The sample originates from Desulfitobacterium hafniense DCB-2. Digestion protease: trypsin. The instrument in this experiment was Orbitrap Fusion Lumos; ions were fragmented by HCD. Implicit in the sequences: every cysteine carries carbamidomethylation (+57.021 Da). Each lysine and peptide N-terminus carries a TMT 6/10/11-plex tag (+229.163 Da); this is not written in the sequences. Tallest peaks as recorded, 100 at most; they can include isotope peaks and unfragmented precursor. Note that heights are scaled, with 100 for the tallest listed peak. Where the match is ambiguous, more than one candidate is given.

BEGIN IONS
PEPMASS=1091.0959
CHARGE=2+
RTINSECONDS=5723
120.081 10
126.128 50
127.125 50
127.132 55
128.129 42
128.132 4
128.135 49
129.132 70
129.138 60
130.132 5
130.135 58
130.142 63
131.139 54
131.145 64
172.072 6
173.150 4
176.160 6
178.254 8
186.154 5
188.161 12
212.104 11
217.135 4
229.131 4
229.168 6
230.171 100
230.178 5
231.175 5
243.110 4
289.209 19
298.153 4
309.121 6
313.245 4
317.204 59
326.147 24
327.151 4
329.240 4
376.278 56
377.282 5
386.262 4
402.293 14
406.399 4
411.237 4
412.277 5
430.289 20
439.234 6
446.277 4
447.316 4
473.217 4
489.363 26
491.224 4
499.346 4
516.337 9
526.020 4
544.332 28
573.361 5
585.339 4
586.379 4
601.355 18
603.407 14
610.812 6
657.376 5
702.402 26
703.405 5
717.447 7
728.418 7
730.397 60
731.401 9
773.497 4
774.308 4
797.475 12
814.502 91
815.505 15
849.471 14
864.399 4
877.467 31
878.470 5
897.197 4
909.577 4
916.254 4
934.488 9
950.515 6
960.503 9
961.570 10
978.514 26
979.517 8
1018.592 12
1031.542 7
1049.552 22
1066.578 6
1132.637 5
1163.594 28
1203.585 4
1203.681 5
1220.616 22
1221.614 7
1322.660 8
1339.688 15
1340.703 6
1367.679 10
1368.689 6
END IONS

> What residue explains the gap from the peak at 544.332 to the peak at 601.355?
Gap: 57.023 | Match: glycine (G) | Residue mass: 57.021

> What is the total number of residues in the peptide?
Residue count: 16.

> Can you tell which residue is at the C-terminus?
Residue: lysine (K).

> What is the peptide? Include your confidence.
SINGEFTANGFPNNLK (very high)

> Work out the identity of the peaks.
  230.17 cleaved tag
  814.50 y5
  129.13 reporter ion
  131.15 reporter ion
  130.14 reporter ion
  730.40 b5
  129.14 reporter ion
  317.20 b1
  130.14 reporter ion
  376.28 y1
  127.13 reporter ion
  131.14 reporter ion
  126.13 reporter ion
  127.13 reporter ion
  128.14 reporter ion
  128.13 reporter ion
  877.47 b6
  544.33 b3
  1163.59 b9
  489.36 y2
  978.51 b7
  702.40 a5
  326.15 int. PNN
  1220.62 b10
  1049.55 b8
  430.29 b2
  289.21 a1
  601.36 b4
  1339.69 a11
  815.51 y5 M+1
  402.29 a2
  849.47 a6
  603.41 y3
  1018.59 y7
  797.48 y5-NH3
  212.10 int. PN
  961.57 y6
  120.08 F immonium
  1367.68 b11
  731.40 b5 M+1
  516.34 a3
  960.50 b7-H2O
  979.52 b7 M+1
  1221.61 b10 M+1
  1031.54 b8-H2O
  717.45 y4
  950.52 a7
  1368.69 b11 M+1
  439.23 int. PNNL
  1340.70 a11 M+1
  172.07 int. NG
  1132.64 y8
  231.18 cleaved tag M+1
  377.28 y1 M+1
  573.36 a4
  878.47 b6 M+1
  412.28 b2-H2O
  130.13 reporter ion
  703.41 a5 M+1
  1203.68 y9
  473.22 int. FPNN
  586.38 y3-NH3
  1203.59 b10-NH3
  327.15 int. PNN M+1
  128.13 reporter ion
  243.11 int. ANG

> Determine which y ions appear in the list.
y1, y2, y3, y4, y5, y6, y7, y8 and y9.